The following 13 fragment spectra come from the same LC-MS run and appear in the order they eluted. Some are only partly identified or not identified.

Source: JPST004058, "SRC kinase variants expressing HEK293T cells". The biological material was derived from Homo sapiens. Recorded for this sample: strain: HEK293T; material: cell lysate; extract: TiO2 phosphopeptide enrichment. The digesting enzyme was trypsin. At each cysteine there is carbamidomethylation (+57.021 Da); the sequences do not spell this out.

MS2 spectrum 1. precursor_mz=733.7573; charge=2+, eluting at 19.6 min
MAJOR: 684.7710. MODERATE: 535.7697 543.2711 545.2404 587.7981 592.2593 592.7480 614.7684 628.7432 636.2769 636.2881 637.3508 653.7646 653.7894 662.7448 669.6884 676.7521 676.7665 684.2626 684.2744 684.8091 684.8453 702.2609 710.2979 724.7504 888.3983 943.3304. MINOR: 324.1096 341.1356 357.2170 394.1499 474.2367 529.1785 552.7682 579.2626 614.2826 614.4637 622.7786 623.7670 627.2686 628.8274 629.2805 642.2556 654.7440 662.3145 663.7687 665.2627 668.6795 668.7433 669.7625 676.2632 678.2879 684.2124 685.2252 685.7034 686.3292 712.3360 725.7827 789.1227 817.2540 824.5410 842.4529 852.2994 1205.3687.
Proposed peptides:
  T(ph)MS(ph)VSDFNYSR | possible, 55%
  TMS(ph)VS(ph)DFNYSR | unlikely, 20%
  T(ph)MSVS(ph)DFNYSR | unlikely, 10%
These differ only in where the modification sits.
Peak identities for the leading candidate:
684.77 parent-H3PO4^2
686.33 y5
724.75 parent-H2O^2
888.40 y7
1205.37 b9

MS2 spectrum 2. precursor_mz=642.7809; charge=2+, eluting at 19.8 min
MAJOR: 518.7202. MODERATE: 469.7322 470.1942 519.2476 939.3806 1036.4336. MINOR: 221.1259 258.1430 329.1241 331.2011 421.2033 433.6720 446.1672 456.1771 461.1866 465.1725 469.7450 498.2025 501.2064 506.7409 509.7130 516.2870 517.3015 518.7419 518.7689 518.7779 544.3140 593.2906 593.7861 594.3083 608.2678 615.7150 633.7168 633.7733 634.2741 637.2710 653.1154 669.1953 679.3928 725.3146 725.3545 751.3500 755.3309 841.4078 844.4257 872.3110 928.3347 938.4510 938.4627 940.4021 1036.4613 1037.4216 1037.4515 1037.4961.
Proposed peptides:
  FTPPAESGS(ph)PSK | likely, 75%
  FTPPAES(ph)GSPSK | unlikely, 10%
These differ only in where the modification sits.
Peak identities for the leading candidate:
221.13 a2
331.20 y3
421.20 y9-H3PO4^2
461.19 y9-H2O^2
469.73 y10-H3PO4^2
470.19 y9^2
509.71 y10-H2O^2
518.72 y10^2
593.79 parent-H3PO4^2
633.77 parent-H2O^2
841.41 y9-H3PO4
938.46 y10-H3PO4
939.38 y9
1036.43 y10

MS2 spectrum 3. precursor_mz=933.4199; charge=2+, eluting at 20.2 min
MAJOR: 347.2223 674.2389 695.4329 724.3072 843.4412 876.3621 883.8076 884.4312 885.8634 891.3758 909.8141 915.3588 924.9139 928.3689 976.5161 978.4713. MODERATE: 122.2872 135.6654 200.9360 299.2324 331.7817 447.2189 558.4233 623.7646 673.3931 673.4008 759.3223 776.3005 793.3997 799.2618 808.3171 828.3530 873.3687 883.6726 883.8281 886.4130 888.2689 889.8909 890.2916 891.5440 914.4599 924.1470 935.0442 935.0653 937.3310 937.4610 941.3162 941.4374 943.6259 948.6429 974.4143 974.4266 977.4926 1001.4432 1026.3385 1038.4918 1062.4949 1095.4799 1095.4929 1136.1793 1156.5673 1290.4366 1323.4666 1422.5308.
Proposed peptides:
  KTSGLS(ph)SSPST(ph)PTQVTK | unlikely, 25%
  KTSGLSSS(ph)PST(ph)PTQVTK | unlikely, 25%
  KTSGLSS(ph)SPST(ph)PTQVTK | unlikely, 10%
These differ only in where the modification sits.
Peak identities for the leading candidate:
673.39 y6
828.35 b8
884.43 parent-H3PO4^2
914.46 b10-H3PO4
924.91 parent-NH3^2
941.44 y8
1038.49 y9
1095.48 b11-H3PO4

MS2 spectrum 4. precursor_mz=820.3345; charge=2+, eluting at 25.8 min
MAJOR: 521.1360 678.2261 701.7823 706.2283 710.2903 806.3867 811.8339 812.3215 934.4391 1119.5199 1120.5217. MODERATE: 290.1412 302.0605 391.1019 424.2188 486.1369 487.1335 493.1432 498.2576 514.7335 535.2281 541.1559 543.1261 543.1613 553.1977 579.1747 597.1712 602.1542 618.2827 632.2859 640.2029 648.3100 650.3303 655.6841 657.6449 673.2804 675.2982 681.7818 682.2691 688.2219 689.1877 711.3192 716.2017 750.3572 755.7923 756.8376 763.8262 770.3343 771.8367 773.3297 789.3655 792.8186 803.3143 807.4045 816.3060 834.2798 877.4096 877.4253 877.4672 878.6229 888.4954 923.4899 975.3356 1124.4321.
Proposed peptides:
  GYGY(ph)GQGAGTLNMDR | confident, 98%
Peak identities:
290.14 y2
486.14 internal GY(ph)GQ
521.14 b4
535.23 y4
648.31 y5
678.23 a6
681.78 y12^2
688.22 b6-H2O
689.19 b6-NH3
701.78 y13-NH3^2
706.23 b6
710.29 y13^2
789.37 y7-NH3
806.39 y7
811.83 parent-NH3^2
834.28 b8
877.43 y8
934.44 y9
975.34 b10-NH3
1119.52 y11

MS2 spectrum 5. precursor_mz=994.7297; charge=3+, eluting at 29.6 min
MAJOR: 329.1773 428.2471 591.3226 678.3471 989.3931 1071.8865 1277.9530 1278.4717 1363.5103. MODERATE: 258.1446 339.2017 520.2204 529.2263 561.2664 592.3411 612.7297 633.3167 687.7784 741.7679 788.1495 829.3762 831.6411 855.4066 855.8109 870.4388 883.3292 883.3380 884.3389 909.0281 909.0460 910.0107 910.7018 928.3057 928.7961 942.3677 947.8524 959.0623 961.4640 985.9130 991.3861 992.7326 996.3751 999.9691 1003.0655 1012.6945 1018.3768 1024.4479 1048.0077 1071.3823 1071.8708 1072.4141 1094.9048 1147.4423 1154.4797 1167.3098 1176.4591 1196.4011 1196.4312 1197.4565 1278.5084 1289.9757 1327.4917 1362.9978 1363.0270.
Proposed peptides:
  SAVAVYSYSCEGPEEESEDDS(ph)HLEGR | possible, 45%
  SAVAVYSYSCEGPEEES(ph)EDDSHLEGR | possible, 45%
These differ only in where the modification sits.
Peak identities for the leading candidate:
258.14 b3
329.18 b4
428.25 b5
520.22 y9-H3PO4^2
591.32 b6
612.73 y10^2
678.35 b7
741.77 y12^2
883.33 y15^2
947.85 y16^2
1071.38 y18^2
1071.89 y18^2 isotope
1147.44 y20-H3PO4^2
1196.43 y20^2
1277.95 y21^2
1278.51 y22-H3PO4^2
1327.49 y22^2
1363.03 y23^2

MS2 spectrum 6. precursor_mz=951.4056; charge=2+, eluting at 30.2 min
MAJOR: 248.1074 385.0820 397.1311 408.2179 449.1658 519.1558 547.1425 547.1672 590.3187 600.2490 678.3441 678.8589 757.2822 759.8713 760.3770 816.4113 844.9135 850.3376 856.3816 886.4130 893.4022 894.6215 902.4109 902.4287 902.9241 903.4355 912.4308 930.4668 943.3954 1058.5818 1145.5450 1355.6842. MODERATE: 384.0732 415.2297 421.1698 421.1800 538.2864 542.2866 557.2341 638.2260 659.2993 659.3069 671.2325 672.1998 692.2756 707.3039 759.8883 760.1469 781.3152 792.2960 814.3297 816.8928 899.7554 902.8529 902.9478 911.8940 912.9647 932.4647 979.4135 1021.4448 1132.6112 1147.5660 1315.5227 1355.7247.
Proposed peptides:
  S(ph)SEYPISQNPEGLSADK | likely, 70%
  SS(ph)EYPISQNPEGLSADK | unlikely, 20%
These differ only in where the modification sits.
Peak identities for the leading candidate:
449.17 b4-H3PO4
547.14 b4
590.32 y6
659.31 b6-H3PO4
678.34 y13^2
757.28 b6
759.87 y14^2
760.38 y14^2 isotope
816.41 y8
902.43 parent-H3PO4^2
902.92 parent-H3PO4^2 isotope
912.43 y9-H2O
930.47 y9
1145.55 y11
1355.68 y13

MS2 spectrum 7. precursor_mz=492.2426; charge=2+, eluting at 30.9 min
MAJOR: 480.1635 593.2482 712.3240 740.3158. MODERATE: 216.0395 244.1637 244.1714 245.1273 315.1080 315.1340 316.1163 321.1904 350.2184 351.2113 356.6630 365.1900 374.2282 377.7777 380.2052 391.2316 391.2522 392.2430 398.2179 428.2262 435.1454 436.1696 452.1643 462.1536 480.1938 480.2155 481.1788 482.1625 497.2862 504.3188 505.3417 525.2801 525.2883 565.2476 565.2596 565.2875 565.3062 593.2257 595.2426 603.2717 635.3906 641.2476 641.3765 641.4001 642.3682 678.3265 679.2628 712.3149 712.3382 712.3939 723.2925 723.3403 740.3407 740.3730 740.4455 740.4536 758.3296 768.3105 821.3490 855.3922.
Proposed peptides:
  Y(ph)VHLFPK | confident, 99%
Peak identities:
216.04 a1
244.16 y2
245.13 internal FP
315.11 a2
321.19 y5^2
350.22 internal VHL
391.23 y3
398.22 internal HLF
452.16 a3
462.15 b3-H2O
480.16 b3
497.29 internal VHLF
504.32 y4
593.25 b4
641.38 y5
712.32 a5
740.32 b5
740.45 y6

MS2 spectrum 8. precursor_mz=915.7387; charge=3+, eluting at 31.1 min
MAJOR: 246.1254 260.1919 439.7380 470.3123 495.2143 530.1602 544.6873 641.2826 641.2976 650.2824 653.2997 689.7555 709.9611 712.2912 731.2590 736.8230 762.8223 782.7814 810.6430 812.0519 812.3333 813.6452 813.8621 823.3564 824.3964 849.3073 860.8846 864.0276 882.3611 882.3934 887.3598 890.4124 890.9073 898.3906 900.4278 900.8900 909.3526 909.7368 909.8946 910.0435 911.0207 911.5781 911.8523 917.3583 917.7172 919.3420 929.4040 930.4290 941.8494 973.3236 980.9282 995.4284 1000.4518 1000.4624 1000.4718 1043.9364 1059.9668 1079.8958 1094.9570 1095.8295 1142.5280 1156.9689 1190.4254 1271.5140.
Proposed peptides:
  ASGKVDPTY(ph)GLESSCIAGTGPDEPEK | possible, 60%
Peak identities:
641.28 b12-NH3^2
736.82 b14^2
909.74 parent-H2O^3
910.04 parent-NH3^3
929.40 y9
995.43 y18^2
1000.46 y10

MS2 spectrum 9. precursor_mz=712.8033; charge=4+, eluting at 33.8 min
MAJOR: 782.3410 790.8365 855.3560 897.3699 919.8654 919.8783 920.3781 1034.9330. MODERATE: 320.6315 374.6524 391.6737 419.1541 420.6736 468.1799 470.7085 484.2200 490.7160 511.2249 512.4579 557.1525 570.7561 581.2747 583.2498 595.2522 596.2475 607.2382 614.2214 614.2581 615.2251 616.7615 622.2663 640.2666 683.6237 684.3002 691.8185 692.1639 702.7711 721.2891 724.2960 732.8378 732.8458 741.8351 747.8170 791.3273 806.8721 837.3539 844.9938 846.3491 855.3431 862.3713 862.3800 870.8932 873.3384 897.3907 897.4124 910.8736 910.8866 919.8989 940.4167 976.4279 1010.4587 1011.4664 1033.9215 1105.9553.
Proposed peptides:
  TAHNSEAADLEESFNEHELEPSS(ph)PK | likely, 70%
  TAHNSEAADLEESFNEHELEPS(ph)SPK | unlikely, 20%
These differ only in where the modification sits.
Peak identities for the leading candidate:
320.63 b6^2
391.67 b8^2
468.18 internal HNSE
511.22 b5
595.25 y5
616.76 y10^2
622.27 b6-H2O
640.27 b6
724.30 y6
741.84 y13-H3PO4^2
782.34 b8
790.84 y13^2
846.35 y14-H2O^2
855.36 y14^2
870.89 y15-H3PO4^2
897.37 b9
910.87 y15-H2O^2
919.88 y15^2
920.38 y15^2 isotope
976.43 y16^2
1010.46 b10
1033.92 y17^2

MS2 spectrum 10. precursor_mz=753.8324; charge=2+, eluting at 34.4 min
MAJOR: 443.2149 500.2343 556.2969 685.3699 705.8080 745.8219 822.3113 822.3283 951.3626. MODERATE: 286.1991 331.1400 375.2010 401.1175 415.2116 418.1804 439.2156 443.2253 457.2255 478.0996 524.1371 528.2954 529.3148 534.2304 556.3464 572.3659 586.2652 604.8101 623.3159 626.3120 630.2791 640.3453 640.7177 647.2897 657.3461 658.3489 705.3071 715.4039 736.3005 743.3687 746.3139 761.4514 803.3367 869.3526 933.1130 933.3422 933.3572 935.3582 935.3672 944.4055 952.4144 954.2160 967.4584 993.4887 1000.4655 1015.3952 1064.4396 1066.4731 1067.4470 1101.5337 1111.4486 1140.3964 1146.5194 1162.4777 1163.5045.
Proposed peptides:
  VDDLLESY(ph)M(ox)GIR | probable, 90%
Peak identities:
443.21 b4
556.30 b5
822.33 y6
933.36 y7-H2O
951.36 y7
1015.40 b8
1064.44 y8

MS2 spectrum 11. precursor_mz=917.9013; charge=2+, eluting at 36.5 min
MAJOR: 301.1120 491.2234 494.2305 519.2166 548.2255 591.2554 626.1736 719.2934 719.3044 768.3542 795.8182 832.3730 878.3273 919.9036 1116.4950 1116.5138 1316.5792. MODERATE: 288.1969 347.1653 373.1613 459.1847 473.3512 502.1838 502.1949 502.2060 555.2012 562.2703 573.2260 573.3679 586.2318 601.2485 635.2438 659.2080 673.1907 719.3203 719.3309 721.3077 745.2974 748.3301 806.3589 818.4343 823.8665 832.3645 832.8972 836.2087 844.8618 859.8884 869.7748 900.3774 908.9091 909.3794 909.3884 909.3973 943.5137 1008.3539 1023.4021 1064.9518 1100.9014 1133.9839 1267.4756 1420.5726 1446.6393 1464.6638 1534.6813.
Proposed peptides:
  GNEAFAEGNY(ph)ETAILR | probable, 90%
Peak identities:
301.11 b3
491.22 a5
502.19 b5-NH3
519.22 b5
573.23 b6-NH3
573.37 y5
719.29 b7
832.37 y14^2
909.39 parent-NH3^2
1116.50 y9
1316.58 y11
1534.68 y13

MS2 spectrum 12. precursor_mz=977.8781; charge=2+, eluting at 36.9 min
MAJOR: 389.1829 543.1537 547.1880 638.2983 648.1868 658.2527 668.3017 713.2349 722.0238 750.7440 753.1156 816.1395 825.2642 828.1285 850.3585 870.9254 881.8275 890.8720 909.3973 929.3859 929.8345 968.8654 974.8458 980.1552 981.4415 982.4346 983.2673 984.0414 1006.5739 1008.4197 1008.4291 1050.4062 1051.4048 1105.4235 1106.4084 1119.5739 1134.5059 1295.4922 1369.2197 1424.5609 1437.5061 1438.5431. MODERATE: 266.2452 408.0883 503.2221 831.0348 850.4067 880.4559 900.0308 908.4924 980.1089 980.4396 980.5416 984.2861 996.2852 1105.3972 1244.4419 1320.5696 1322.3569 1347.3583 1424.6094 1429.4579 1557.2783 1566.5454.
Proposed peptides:
  SGMIEY(ph)WTGPPHEY(ph)K | probable, 90%
Peak identities:
389.18 b4
850.36 y6
968.87 parent-H2O^2
1008.42 y8
1105.40 b9
1437.51 y10
1566.55 y11

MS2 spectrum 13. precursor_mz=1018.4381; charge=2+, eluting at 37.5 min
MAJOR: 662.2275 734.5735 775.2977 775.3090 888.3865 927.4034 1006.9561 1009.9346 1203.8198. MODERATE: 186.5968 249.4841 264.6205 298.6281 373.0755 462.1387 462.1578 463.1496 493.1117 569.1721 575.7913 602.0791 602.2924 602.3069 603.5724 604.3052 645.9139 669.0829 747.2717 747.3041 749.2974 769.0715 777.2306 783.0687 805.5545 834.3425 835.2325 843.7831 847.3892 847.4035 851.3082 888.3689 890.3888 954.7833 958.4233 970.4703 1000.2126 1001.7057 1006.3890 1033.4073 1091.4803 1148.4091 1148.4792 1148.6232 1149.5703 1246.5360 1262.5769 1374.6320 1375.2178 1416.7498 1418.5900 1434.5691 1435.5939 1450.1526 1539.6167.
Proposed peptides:
  AFY(ph)EALIGDESSAPDSQR | probable, 90%
Peak identities:
462.14 b3
602.29 y5
662.23 b5
775.31 b6
847.39 y8
888.39 b7
927.40 b8-H2O
958.42 y9-H2O
1009.93 parent-NH3^2
1091.48 y10
1148.48 y11
1374.63 y13
1434.57 b13